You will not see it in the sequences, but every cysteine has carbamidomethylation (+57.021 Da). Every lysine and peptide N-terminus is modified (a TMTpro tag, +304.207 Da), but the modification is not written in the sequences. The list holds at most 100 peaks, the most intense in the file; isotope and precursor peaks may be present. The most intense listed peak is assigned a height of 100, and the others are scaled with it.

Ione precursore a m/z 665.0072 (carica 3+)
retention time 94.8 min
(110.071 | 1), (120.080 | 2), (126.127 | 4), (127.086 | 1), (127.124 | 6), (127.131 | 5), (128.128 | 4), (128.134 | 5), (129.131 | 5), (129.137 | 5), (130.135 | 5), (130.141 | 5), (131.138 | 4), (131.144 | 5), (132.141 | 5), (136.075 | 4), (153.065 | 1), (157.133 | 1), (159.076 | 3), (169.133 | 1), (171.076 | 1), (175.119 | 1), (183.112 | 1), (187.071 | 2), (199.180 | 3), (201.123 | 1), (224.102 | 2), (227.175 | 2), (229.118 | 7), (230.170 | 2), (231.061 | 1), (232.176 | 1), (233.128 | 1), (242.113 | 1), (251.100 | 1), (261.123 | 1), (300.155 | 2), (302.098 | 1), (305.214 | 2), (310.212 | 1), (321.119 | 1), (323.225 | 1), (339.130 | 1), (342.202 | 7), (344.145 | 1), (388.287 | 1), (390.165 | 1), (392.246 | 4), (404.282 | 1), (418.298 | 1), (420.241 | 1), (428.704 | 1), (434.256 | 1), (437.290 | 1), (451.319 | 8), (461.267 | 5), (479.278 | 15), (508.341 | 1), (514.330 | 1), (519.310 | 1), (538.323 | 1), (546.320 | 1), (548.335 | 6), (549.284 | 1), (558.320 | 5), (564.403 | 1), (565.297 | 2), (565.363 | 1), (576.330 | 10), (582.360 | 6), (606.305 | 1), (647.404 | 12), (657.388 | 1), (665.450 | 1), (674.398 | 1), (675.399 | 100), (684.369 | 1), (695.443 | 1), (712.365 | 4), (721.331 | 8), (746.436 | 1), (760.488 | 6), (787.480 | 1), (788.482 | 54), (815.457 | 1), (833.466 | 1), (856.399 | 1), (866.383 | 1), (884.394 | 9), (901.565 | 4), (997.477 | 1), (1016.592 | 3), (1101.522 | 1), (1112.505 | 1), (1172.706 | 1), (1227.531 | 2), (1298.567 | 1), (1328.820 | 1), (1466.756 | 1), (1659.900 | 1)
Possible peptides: {"DEGN[Deamidated]YLDDALMK": 0.90}
Mods: deamidation on N4
Chemical formula: C74[13C]14H139N15[15N]4O30S
Calculated mass: 1992.0007 Da
Precursor mass error: -0.5 ppm
Intensity explained: 27%
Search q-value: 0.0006
Protein match: Annexin A4 (Anxa4, P97429)
Protein positions: 161-172
Neutral mass: 1992.000 Da
Fragment matches: 126.127 (tag reporter); 127.124 (tag reporter); 127.131 (tag reporter); 128.128 (tag reporter); 128.134 (tag reporter); 129.131 (tag reporter); 129.137 (tag reporter); 130.135 (tag reporter); 130.141 (tag reporter); 131.138 (tag reporter); 131.144 (tag reporter); 132.141 (tag reporter); 136.075 (immonium Y); 305.214 (intact tag); 392.246 (a(1)); 420.241 (b(1)); 451.319 (y(1)); 549.284 (b(2)); 582.360 (y(2)); 606.305 (b(3)); 695.443 (y(3)); 721.331 (b(4)); 856.399 (a(5)); 866.383 (b(5)-H2O); 884.394 (b(5)); 997.477 (b(6)); 1112.505 (b(7)); 1227.531 (b(8)); 1298.567 (b(9))

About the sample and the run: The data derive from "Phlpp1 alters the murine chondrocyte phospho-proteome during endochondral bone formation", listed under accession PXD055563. This sample is of Mus musculus origin. Experimental condition: material: chondrocytes; extract: total protein (unenriched); fraction: 01. The digestion used trypsin. Measurements were performed with Orbitrap Fusion Lumos as the instrument.